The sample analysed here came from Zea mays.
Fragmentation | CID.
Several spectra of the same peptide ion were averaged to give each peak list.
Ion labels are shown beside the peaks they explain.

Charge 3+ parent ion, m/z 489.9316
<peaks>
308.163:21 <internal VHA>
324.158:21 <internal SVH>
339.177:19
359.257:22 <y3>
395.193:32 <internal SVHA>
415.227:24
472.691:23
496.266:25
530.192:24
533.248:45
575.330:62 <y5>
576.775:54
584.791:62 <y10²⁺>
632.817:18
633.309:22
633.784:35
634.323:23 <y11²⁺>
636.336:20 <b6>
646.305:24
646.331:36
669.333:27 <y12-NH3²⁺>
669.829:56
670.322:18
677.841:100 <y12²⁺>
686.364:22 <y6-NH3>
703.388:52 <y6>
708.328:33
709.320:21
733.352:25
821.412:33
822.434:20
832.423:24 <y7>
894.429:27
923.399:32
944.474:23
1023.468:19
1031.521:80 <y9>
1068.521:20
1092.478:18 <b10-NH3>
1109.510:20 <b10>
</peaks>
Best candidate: LSVHAQEQSELVK
P(correct): 0.99
Calculated monoisotopic mass: 1466.7729 Da
Cleavages seen: 8 of 12